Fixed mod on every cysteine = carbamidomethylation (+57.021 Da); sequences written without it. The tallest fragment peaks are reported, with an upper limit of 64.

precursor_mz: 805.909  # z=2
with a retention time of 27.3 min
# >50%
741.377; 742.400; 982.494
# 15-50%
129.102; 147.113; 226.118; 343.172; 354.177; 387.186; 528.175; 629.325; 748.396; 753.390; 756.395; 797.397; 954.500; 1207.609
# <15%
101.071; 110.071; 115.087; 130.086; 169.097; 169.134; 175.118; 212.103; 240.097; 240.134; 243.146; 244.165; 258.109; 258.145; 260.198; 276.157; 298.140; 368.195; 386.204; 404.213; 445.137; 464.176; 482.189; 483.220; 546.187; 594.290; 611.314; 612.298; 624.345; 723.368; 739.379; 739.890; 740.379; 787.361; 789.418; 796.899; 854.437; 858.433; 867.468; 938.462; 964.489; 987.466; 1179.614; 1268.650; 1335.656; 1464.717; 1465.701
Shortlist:
- DARPALETQPQQEK (confidence 99%)
Molecular formula: C67H111N21O25 | Calculated monoisotopic mass: 1609.8060 Da | Explained intensity: 61% | Bond coverage: 9 of 13 | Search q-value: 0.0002 | Protein: Soluble lamin-associated protein of 75 kDa (FAM169A, Q9Y6X4) | Location: 402-415 | Species: Homo sapiens | Observed mass: 1609.803 Da | Residues whose order the peaks leave open: A2-R3, P4-L6, P10-Q11
Labelled peaks: y1 (147.113) | y2 (276.157) | y3 (404.213) | y5 (629.325) | y7 (858.433) | y8 (987.466) | y11 (1268.650) | y13++ (748.396) | b3 (343.172) | b6 (624.345) | b7 (753.390) | b8 (854.437) | b9 (982.494) | b11 (1207.609) | b12 (1335.656) | b13 (1464.717) | y1-H2O (129.102) | y1-NH3 (130.086) | y2-H2O (258.145) | y3-H2O (386.204) | y3-NH3 (387.186) | y5-H2O (611.314) | y5-NH3 (612.298) | y6-H2O (739.379) | y13-NH3++ (739.890) | b7-H2O++ (368.195) | b9-H2O (964.489) | a9 (954.500) | a11 (1179.614) | precursor-H2O++ (796.899) | precursor-NH3++ (797.397) | internal PA (169.097) | internal QP (226.118) | internal QE-H2O (240.097) | internal QE (258.109) | internal QPQ (354.177) | internal PQQE (483.220) | imm. Q (101.071)

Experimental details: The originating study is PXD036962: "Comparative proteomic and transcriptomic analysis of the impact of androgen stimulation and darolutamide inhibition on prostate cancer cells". Sample: Homo sapiens. Sample details: strain: VCaP; material: prostate cancer cell line. The sample was digested using trypsin. Fragmentation: HCD; instrument: Q Exactive Plus.